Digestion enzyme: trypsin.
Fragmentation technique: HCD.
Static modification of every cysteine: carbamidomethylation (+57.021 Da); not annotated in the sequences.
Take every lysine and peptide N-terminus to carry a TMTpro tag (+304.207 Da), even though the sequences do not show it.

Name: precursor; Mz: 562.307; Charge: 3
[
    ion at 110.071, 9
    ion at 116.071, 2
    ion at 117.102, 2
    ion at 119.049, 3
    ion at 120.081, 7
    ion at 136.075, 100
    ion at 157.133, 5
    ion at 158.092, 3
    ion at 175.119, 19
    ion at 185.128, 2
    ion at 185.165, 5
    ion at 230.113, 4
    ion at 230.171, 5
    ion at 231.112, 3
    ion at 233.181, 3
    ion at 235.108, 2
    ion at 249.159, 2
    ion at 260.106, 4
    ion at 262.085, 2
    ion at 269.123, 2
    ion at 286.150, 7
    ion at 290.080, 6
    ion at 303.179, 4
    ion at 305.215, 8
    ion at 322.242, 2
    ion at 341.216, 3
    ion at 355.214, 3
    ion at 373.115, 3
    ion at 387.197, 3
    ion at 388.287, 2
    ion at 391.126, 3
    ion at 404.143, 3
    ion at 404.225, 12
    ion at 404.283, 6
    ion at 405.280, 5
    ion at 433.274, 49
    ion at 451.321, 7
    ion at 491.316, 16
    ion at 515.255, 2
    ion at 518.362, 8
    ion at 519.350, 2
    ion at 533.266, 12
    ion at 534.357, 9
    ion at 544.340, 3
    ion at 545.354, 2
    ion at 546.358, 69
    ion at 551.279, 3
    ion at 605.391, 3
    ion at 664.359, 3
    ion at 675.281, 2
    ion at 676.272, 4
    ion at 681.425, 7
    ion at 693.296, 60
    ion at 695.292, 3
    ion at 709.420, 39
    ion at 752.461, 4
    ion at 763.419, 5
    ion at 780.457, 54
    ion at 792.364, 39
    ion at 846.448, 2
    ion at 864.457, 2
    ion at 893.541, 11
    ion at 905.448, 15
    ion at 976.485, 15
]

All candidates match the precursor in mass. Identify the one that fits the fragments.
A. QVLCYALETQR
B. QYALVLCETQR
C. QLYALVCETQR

Option C: QLYALVCETQR.

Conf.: very high, 99%
Fragment matches: 175.119 y1; 303.179 y2; 404.225 y3; 533.266 y4; 693.296 y5; 792.364 y6; 905.448 y7; 976.485 y8; 433.274 b1; 546.358 b2; 709.420 b3; 780.457 b4; 893.541 b5; 158.092 y1-NH3; 286.150 y2-NH3; 387.197 y3-NH3; 515.255 y4-H2O; 675.281 y5-H2O; 676.272 y5-NH3; 405.280 a1; 518.362 a2; 681.425 a3; 752.461 a4; 157.133 internal AL-CO; 185.128 internal AL; 230.113 internal TQ; 235.108 internal YA; 260.106 internal VC; 262.085 internal CE-CO; 290.080 internal CE; 373.115 internal CET-H2O; 391.126 internal CET; 136.075 imm Y; 305.215 whole tag